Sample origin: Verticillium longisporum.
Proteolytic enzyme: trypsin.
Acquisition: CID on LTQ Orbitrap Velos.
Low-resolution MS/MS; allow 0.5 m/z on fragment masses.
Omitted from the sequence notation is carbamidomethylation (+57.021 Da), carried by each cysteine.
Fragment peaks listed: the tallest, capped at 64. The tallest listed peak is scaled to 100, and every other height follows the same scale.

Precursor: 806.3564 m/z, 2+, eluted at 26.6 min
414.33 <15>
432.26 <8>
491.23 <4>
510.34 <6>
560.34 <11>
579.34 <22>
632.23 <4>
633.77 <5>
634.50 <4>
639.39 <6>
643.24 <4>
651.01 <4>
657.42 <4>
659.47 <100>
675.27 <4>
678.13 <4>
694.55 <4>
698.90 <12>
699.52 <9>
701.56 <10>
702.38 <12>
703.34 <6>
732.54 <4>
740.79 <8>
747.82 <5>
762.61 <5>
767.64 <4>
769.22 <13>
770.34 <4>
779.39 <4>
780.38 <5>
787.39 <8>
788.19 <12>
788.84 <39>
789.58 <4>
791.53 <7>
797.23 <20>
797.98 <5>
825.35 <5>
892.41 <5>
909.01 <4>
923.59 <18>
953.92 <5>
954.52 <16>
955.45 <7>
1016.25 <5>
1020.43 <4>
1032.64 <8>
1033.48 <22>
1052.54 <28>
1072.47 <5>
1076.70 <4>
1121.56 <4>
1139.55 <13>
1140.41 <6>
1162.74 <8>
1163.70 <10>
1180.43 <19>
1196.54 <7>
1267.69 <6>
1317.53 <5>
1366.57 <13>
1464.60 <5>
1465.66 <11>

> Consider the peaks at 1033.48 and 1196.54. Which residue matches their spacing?
The separation is 163.06, consistent with tyrosine (Y) at residue mass 163.06.

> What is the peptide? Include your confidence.
MYHQEDNDYGLVK
Probability correct: 99%

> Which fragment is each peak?
mz,ion
414.33,b3-H2O
432.26,b3
560.34,b4
579.34,y5
659.47,y11(2+)
694.55,y6
740.79,y12(2+)
787.39,b6-NH3
791.53,y7-NH3
797.23,p-H2O(2+)
923.59,y8
1016.25,b8-NH3
1033.48,b8
1052.54,y9
1163.70,y10-NH3
1180.43,y10
1196.54,b9
1317.53,y11
1366.57,b11
1465.66,b12

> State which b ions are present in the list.
b3, b4, b8, b9, b11 and b12.

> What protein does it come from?
1,3-beta-glucanosyltransferase (BN1708_001148, A0A0G4MHH6), residues 296 to 308; number of other genes with the same peptide: 4.